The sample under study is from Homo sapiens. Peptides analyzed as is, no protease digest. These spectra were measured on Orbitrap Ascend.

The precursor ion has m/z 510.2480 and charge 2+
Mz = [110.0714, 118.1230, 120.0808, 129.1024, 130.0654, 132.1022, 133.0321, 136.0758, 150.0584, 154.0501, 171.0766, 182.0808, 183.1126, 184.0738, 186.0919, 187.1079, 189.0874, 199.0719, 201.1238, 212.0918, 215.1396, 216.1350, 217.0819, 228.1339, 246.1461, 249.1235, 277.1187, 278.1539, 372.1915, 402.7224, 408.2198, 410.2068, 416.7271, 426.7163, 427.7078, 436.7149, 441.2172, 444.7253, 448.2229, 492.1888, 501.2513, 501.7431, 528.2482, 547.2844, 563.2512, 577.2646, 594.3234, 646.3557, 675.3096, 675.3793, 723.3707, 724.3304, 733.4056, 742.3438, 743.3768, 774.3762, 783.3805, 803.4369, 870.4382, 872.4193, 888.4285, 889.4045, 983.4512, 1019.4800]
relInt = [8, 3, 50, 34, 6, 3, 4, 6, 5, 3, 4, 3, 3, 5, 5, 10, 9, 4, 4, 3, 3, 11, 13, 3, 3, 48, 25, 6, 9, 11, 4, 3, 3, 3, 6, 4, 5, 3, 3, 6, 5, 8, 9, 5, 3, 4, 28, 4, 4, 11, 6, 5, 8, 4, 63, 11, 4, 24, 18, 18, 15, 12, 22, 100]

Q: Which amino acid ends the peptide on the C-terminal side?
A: Residue: methionine (M).

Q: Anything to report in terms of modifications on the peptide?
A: None to report.

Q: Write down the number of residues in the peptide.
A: The peptide is 8 residues long.

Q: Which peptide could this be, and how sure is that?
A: FESKSYKM
Estimated probability: 0.99

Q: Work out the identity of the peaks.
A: y6 at 743.3768 | imm(F) at 120.0808 | a2 at 249.1235 | b2 at 277.1187 | y7 at 872.4193 | b7 at 870.4382 | internal ES at 217.0819 | internal SK at 216.1350 | y4 at 528.2482 | y6++ at 372.1915 | internal ES-CO at 189.0874 | y2 at 278.1539 | y7-H2O++ at 427.7078 | imm(Y) at 136.0758 | y3 at 441.2172 | y1 at 150.0584 | b6-H2O at 724.3304 | b6 at 742.3438 | internal ES-H2O at 199.0719 | y7++ at 436.7149 | b7-H2O++ at 426.7163

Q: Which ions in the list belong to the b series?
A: b2, b6 and b7.

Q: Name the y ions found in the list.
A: y1, y2, y3, y4, y6 and y7.